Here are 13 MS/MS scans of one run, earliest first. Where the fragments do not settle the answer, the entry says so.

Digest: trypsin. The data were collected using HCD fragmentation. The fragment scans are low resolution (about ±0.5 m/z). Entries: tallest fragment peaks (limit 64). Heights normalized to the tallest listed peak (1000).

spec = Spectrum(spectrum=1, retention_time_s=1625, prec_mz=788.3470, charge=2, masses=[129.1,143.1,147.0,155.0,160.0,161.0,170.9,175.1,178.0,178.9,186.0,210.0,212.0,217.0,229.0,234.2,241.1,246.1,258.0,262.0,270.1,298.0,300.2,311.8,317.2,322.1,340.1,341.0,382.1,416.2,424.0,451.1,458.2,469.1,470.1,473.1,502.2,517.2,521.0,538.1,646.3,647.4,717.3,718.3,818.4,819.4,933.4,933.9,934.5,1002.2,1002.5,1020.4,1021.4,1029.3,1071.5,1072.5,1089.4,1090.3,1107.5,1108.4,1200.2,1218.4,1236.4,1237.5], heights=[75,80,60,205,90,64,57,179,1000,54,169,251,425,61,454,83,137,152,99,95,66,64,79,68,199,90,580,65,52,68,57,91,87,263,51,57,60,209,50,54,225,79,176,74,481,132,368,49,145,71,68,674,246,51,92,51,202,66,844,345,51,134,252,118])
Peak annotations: y1 +R at 175.1, y2 +A at 246.1, y3 +A at 317.2, y4 +V at 416.2, y5 +T at 517.2, y6 +E at 646.3, y7 +A at 717.3, y8 +T at 818.4, y9 +D at 933.4, y10 +S at 1020.4, y11 +S at 1107.5, y12 +E at 1236.4, b2 +GD(-h2o) at 155.0, b3 +G at 212.0, b4 +Q at 340.1, b5 +E at 469.1, y2-NH3 at 229.0, y3-NH3 at 300.2, y9-H2O^2+ at 458.2, y10-H2O at 1002.5, y11-H2O at 1089.4, y12-H2O at 1218.4, b4-H2O at 322.1, b5-H2O at 451.1, b6-H2O at 538.1, b5 iso1 at 470.1, y6 iso1 at 647.4, y7 iso1 at 718.3, y8 iso1 at 819.4, y10 iso1 at 1021.4, y11-H2O iso1 at 1090.3, y11 iso1 at 1108.4, y12 iso1 at 1237.5
Peptide candidates:
#1 GD(-h2o)GQESSDTAETVAAR: very likely
Precursor mass error: -0.9 ppm
Backbone bonds with an ion: 14 of 15
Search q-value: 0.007

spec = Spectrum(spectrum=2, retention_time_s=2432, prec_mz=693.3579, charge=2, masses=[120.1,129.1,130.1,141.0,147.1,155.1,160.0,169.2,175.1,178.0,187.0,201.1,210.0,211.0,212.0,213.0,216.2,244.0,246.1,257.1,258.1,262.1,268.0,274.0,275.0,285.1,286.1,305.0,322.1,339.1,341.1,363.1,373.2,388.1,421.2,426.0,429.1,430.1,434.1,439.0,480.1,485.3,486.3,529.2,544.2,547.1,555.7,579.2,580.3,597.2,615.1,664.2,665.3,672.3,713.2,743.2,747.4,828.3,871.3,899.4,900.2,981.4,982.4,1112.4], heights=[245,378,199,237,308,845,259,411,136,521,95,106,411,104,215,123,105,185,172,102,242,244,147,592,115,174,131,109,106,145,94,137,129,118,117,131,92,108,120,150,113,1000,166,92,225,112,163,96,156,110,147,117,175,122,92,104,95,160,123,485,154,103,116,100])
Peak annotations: y1 +K at 147.1, y3 +IQ at 388.1, y4 +P at 485.3, y6 +EV at 713.2, y10 at 1112.4, b2 +(carb)-VM at 274.0, b3 +V at 373.2, y1-H2O at 129.1, y2-NH3 at 258.1, b9-NH3 at 981.4, a2 at 246.1, y4 iso1 at 486.3
Peptide candidates:
#1 (carb)-VMVDANEVPIQK: very likely
Precursor mass error: -0.6 ppm
Backbone bonds with an ion: 6 of 11
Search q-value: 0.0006

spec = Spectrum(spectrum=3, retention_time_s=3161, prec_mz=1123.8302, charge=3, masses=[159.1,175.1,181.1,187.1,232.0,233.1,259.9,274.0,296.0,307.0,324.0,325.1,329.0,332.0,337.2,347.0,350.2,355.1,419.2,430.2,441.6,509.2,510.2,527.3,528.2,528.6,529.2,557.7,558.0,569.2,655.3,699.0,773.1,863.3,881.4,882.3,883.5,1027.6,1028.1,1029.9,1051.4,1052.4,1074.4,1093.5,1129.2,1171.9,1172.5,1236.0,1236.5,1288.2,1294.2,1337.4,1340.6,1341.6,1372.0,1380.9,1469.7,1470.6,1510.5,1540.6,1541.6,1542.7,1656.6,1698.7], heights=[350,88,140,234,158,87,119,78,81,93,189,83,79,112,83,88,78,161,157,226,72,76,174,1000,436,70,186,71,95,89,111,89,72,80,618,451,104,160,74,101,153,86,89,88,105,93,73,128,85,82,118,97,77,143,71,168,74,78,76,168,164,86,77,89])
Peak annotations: y1 +R at 175.1, y4 +PGT at 430.2, y5 +P at 527.3, y6 +K at 655.3, y8 +PE at 881.4, y10 +GL at 1051.4, y12 +C(cam)E at 1340.6, y14 +AE at 1540.6, y22^2+ at 1171.9, y24^2+ +GA at 1236.0, b2 +SV at 187.1, b3 +Y at 350.2, b4 +C(cam) at 510.2, y5-H2O at 509.2, y8-H2O at 863.3, b3-H2O at 332.0, a2 at 159.1, y5 iso1 at 528.2, y8 iso1 at 882.3, y10 iso1 at 1052.4, y14 iso1 at 1541.6
Peptide candidates:
#1 SVYC(cam)VSSDGASAQEAAEDAEC(cam)EGLPEKPPGTR at M+2: very likely
Backbone bonds with an ion: 13 of 31
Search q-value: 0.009

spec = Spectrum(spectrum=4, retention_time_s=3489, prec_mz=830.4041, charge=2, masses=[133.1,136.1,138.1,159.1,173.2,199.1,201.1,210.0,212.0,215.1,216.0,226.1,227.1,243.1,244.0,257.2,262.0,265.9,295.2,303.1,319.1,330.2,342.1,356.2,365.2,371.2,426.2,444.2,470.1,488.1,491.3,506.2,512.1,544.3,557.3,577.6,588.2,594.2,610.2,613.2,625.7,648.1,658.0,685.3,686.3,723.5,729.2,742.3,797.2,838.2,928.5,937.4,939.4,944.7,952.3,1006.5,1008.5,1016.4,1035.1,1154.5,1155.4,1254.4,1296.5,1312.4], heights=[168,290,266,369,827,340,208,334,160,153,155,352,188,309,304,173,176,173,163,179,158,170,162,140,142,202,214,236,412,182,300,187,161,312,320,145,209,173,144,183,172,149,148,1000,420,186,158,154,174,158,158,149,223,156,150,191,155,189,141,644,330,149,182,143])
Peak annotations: y4 at 491.3, y5 +P at 588.2, y6 +P at 685.3, y8 +EN at 928.5, y10 +PE at 1154.5, y10^2+ at 577.6, y12 +GT at 1312.4, b2 +SI at 201.1, b5 +FGT at 506.2, b3-H2O at 330.2, b5-H2O at 488.1, a2 at 173.2, imm. W at 159.1, y6 iso1 at 686.3, y10 iso1 at 1155.4
Peptide candidates:
#1 SIFGTPEENPPSWAK: near certain
Precursor mass error: -0.2 ppm
Backbone bonds with an ion: 7 of 14
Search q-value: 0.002

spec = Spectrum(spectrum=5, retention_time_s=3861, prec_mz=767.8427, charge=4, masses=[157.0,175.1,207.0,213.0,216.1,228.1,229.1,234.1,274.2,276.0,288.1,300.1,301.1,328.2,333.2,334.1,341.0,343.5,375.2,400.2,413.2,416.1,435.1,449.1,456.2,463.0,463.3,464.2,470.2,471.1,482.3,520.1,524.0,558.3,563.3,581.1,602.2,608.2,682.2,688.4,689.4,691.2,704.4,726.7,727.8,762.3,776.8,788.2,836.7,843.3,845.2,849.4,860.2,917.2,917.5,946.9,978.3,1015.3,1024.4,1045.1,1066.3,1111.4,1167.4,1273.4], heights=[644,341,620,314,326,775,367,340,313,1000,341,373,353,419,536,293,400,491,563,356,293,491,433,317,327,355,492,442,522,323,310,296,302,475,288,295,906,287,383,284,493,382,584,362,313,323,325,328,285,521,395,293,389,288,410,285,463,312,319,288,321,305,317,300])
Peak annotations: y2 +EK at 276.0, y3 +G at 333.2, y6 +LQD at 689.4, y7 +C(cam) at 849.4, y8 +E at 978.3, b1 +(carb)-L at 157.0, b2 +A at 228.1, b3 +L at 341.0, b4 +D at 456.2, b14^2+ at 860.2, b6-H2O at 608.2
Peptide candidates:
#1 (carb)-LALDVAHIHEEC(cam)C(cam)QGNSLEC(cam)LQDGEK: toss-up

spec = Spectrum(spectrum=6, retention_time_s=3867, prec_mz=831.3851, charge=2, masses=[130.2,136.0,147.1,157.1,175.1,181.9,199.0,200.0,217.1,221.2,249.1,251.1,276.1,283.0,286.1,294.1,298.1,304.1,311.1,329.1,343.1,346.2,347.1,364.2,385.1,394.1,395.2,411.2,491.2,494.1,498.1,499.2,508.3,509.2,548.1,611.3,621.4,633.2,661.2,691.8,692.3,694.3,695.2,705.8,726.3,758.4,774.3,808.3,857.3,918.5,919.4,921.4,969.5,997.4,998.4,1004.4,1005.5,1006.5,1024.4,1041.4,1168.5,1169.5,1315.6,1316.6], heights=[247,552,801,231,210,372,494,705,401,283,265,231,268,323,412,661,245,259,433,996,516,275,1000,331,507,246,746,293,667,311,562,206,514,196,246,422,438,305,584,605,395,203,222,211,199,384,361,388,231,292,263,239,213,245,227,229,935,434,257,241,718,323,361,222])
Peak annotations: y1 +K at 147.1, y2 +F at 294.1, y3 +T at 395.2, y4 +I at 508.3, y5 +L at 621.4, y6 +H at 758.4, y7 +C(cam) at 918.5, y8 +S at 1005.5, y9 +Y at 1168.5, y10 +F at 1315.6, b3 +(carb)-SSE at 347.1, b4 +F at 494.1, b8 at 1041.4, y2-H2O at 276.1, b2-H2O at 200.0, b3-H2O at 329.1, b6-H2O at 726.3, imm. Y at 136.0, y4 iso1 at 509.2, y8 iso1 at 1006.5, y9 iso1 at 1169.5, y10 iso1 at 1316.6
Peptide candidates:
#1 (carb)-SSEFYSC(cam)HLITFK: toss-up

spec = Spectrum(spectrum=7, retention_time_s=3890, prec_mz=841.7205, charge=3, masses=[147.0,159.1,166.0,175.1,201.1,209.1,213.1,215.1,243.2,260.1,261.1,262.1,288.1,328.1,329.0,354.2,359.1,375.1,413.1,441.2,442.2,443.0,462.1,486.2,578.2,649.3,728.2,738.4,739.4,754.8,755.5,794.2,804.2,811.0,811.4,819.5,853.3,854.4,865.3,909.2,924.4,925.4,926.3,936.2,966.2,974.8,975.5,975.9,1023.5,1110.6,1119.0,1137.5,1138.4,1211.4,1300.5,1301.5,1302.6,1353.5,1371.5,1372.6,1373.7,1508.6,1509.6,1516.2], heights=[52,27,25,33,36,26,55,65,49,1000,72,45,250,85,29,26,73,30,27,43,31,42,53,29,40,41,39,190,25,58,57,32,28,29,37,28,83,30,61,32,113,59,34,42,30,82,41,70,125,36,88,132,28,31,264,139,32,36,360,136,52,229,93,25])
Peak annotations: y3 +LSR at 375.1, y4 +S at 462.1, y6 +FE at 738.4, y7 +D at 853.3, y8 +A at 924.4, y9 +V at 1023.5, y10 +N at 1137.5, y11 +Y at 1300.5, y12 +A at 1371.5, y13 +H at 1508.6, y13^2+ at 754.8, y14^2+ +I at 811.4, y17^2+ +PDD at 974.8, y20^2+ +ATD at 1119.0, b2 +(carb)-MI at 288.1, b3 +A at 359.1, y12-H2O at 1353.5, a1 at 147.0, a2 at 260.1, y6 iso1 at 739.4, y7 iso1 at 854.4, y8 iso1 at 925.4, y10 iso1 at 1138.4, y11 iso1 at 1301.5, y12 iso1 at 1372.6, y13 iso1 at 1509.6
Peptide candidates:
#1 (carb)-MIATDPDDIHAYNVADFESLSR: very likely
Precursor mass error: +0.5 ppm
Backbone bonds with an ion: 14 of 21
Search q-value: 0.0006

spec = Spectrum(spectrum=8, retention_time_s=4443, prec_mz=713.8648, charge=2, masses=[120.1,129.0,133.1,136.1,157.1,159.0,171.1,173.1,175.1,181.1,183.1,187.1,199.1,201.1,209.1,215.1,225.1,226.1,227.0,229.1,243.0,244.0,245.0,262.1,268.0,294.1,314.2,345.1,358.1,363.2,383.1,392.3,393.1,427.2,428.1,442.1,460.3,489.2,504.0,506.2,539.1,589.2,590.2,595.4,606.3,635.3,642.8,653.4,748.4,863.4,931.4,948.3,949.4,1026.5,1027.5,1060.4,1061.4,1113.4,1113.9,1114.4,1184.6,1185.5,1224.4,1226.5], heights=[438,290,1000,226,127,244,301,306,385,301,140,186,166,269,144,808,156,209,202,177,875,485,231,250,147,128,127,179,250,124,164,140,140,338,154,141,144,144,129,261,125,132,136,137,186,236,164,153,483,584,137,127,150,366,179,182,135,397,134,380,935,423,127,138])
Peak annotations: y1 +R at 175.1, y4 +AFL at 506.2, y5 +E at 635.3, y6 +L at 748.4, y7 +D at 863.4, y8 +Y at 1026.5, y9 +S at 1113.4, y10 +A at 1184.6, b2 +LE at 243.0, b3 +A at 314.2, y1-H2O at 157.1, y4-NH3 at 489.2, b2-H2O at 225.1, b4-H2O at 383.1, a2 at 215.1, imm. F at 120.1, imm. Y at 136.1, y8 iso1 at 1027.5, y10 iso1 at 1185.5
Peptide candidates:
#1 LEASYDLEAFLR: near certain
Precursor mass error: +0.7 ppm
Backbone bonds with an ion: 8 of 11
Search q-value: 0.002

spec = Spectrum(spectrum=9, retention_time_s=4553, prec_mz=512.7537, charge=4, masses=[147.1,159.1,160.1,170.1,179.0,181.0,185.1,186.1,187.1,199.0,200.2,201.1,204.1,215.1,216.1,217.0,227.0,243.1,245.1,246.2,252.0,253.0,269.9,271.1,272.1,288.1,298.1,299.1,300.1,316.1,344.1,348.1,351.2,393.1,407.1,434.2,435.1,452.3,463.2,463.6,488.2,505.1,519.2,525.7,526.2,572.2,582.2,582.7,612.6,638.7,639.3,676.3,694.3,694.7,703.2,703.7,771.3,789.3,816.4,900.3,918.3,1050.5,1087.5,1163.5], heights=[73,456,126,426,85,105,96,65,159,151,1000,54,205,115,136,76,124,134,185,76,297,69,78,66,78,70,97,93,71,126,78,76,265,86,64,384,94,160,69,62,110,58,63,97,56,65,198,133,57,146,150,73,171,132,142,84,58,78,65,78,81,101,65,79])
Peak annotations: -
Peptide candidates: not identified

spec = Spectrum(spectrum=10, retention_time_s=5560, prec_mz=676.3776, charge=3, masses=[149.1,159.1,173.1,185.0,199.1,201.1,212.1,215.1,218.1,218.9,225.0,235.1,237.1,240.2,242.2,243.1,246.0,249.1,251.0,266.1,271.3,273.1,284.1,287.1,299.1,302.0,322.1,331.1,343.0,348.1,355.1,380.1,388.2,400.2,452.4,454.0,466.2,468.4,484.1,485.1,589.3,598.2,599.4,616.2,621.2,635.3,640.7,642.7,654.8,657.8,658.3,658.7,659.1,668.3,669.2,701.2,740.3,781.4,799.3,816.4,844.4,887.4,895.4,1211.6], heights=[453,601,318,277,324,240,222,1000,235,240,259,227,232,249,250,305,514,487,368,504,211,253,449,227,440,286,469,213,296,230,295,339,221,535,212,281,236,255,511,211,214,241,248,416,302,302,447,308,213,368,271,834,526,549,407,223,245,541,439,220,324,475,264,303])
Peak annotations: -
Peptide candidates: no confident match

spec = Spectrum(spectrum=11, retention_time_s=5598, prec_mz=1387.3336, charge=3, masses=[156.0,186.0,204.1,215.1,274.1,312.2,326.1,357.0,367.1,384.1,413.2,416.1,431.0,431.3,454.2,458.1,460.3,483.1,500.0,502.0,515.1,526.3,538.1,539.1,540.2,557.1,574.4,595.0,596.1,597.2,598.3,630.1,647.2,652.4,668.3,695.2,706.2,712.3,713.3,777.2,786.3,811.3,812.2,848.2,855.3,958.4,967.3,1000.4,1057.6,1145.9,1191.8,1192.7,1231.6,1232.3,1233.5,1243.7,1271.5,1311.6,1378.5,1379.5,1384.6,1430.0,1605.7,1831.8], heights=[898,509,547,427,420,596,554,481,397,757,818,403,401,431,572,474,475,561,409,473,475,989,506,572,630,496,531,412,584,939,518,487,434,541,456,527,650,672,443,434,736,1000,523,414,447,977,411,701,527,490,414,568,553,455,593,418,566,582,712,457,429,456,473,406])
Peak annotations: y1 +H at 156.0, y3 +EV at 384.1, y4 +V at 483.1, y5 +N at 597.2, y6 +D at 712.3, y7 +V at 811.3, y8 +F at 958.4, y10 +SW at 1231.6, y11 +F at 1378.5, y13 +VQ at 1605.7, y15 +PE at 1831.8, b4-H2O at 413.2, b5-H2O at 526.3, b13-H2O at 1384.6, y7 iso1 at 812.2, y11 iso1 at 1379.5
Peptide candidates:
#1 DTLTISGKPEVTC(cam)VVVDVGQDDPEVQFSWFVDNVEVH: very likely
Precursor mass error: +1.4 ppm
Backbone bonds with an ion: 11 of 36
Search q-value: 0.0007

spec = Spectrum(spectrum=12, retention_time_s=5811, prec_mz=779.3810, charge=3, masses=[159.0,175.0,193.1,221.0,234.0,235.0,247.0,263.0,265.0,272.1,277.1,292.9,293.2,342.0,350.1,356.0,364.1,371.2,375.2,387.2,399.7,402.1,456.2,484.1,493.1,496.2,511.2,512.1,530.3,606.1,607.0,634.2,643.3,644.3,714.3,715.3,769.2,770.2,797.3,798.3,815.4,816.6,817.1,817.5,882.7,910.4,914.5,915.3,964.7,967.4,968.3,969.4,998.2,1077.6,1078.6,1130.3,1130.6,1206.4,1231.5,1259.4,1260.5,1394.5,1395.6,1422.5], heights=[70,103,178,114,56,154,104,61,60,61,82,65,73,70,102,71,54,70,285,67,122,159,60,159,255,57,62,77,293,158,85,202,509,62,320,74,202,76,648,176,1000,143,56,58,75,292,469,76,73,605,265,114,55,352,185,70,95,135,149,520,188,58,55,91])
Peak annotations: y1 +R at 175.0, y3 +NL at 402.1, y4 +Q at 530.3, y5 +L at 643.3, y6 +A at 714.3, y7 +T at 815.4, y8 +V at 914.5, y9 +Y at 1077.6, b2 +M(ox)D at 263.0, b5 +FE(-h2o)L at 634.2, b6 +Y at 797.3, b7 +L at 910.4, b8 +G at 967.4, b9 +Y at 1130.3, b10 +E at 1259.4, b11 +Y at 1422.5, a2 at 235.0, a4 at 493.1, a6 at 769.2, y5 iso1 at 644.3, y6 iso1 at 715.3, b6 iso1 at 798.3, y7 iso1 at 816.6, y8 iso1 at 915.3, b8 iso1 at 968.3, y9 iso1 at 1078.6, b10 iso1 at 1260.5
Peptide candidates:
#1 M(ox)DFE(-h2o)LYLGYEYVTALQNLR: toss-up
#2 M(ox)D(-h2o)FELYLGYEYVTALQNLR: long shot

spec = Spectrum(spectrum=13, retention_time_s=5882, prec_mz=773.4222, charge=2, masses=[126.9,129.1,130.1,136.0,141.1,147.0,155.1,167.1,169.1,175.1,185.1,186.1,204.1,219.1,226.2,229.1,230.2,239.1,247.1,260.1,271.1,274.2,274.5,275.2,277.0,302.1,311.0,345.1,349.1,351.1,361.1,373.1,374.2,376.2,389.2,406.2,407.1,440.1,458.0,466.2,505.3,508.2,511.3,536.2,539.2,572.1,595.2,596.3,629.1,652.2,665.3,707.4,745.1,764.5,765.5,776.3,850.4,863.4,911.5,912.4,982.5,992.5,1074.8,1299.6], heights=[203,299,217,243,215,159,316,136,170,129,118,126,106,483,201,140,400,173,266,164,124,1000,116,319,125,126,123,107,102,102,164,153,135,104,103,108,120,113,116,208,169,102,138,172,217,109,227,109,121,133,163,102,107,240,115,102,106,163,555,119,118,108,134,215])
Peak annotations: y1 +K at 147.0, y2 +I at 260.1, y4 +YL at 536.2, y5 +E at 665.3, y7 +FV at 911.5, y11 at 1299.6, b2 +VF at 247.1, y1-H2O at 129.1, b2-H2O at 229.1, b8-H2O at 863.4, b9-H2O at 992.5, a2 at 219.1, a9 at 982.5, y3 or a4 at 373.1, imm. Y at 136.0, y7 iso1 at 912.4
Peptide candidates:
#1 VFGPAYFVEYLIK: near certain
Precursor mass error: +1.3 ppm
Backbone bonds with an ion: 6 of 12
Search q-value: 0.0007